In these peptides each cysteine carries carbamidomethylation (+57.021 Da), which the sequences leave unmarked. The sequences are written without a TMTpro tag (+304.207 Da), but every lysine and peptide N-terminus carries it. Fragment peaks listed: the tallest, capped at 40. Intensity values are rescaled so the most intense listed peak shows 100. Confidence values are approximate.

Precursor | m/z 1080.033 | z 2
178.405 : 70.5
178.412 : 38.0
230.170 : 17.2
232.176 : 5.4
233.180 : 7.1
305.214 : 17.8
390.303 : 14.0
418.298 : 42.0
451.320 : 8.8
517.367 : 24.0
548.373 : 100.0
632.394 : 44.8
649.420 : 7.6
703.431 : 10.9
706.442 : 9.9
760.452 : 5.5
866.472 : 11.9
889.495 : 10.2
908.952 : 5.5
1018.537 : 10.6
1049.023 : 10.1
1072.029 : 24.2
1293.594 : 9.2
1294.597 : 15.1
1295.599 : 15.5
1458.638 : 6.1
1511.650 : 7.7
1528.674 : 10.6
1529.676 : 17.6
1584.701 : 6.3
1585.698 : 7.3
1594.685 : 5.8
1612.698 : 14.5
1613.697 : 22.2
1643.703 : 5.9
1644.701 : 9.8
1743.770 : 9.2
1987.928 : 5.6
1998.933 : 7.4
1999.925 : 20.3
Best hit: LVDAGEECDCGTPK
ID confidence: firm, 99%
Mods: only the fixed ones | Molecular formula: C77[13C]14H149N19[15N]4O32S2 | Calculated mass: 2158.0532 Da | Share of listed intensity explained: 47% | Bonds covered: 12 of 13 | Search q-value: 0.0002 | Source protein: Disintegrin and metalloproteinase domain-containing protein 9 (ADAM9, Q13443) | Location: 421-434 | Species: Homo sapiens | Neutral mass: 2158.051 Da
Peak annotations: 548.37 y2 | 632.39 b3 | 418.30 b1 | 517.37 b2 | 305.21 intact tag | 390.30 a1 | 866.47 y5 | 703.43 b4 | 1018.54 b7 | 889.50 b6 | 706.44 y4 | 1293.59 b9 | 451.32 y1 | 649.42 y3 | 760.45 b5

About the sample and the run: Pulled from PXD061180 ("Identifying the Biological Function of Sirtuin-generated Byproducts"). The sample comes from Homo sapiens. The protease here was trypsin. Instrument and fragmentation method: Orbitrap Fusion Lumos, HCD.